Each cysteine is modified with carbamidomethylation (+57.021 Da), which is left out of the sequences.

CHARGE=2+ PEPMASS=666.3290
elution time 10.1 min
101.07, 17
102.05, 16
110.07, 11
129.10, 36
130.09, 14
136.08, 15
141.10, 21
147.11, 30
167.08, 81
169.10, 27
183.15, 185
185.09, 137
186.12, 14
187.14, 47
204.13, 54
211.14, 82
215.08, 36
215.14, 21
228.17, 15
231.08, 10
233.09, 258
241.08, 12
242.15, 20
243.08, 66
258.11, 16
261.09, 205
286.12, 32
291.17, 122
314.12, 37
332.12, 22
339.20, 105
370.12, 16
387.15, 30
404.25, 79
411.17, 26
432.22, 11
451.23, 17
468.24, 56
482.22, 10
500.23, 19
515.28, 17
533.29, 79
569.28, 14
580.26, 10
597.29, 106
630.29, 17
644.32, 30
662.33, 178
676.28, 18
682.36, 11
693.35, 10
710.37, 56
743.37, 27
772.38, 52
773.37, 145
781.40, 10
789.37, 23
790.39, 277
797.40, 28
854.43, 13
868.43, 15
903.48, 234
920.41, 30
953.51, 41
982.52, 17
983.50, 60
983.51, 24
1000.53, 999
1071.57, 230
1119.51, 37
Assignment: EMAPLQEELSGK
Chance of being right: 99%
Lower-ranked matches: none
PTMs: none
Precursor mass error: -0.3 ppm
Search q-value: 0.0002
Neutral mass: 1330.643 Da
Peak annotations: 147.11 (y1 +K); 204.13 (y2 +G); 291.17 (y3 +S); 404.25 (y4 +L); 533.29 (y5 +E); 662.33 (y6 +E); 790.39 (y7 +Q); 903.48 (y8 +L); 1000.53 (y9 +P); 1071.57 (y10 +A); 261.09 (b2 +EM); 332.12 (b3 +A); 129.10 (y1-H2O); 130.09 (y1-NH3); 186.12 (y2-H2O); 515.28 (y5-H2O); 644.32 (y6-H2O); 772.38 (y7-H2O); 773.37 (y7-NH3); 982.52 (y9-H2O); 983.50 (y9-NH3); 243.08 (b2-H2O); 314.12 (b3-H2O); 411.17 (b4-H2O); 102.05 (a1); 233.09 (a2); 141.10 (internal AP-CO); 169.10 (internal AP); 183.15 (internal PL-CO); 211.14 (internal PL); 242.15 (internal LQ); 258.11 (internal QE); 339.20 (internal PLQ); 387.15 (internal QEE); 468.24 (internal PLQE); 500.23 (internal LQEE); 597.29 (internal PLQEE); 710.37 (internal PLQEEL); 101.07 (imm. Q)

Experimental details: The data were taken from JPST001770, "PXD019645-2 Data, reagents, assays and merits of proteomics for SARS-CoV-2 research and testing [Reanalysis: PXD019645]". Digested with trypsin. Mass spectrometer used: Orbitrap Fusion Lumos.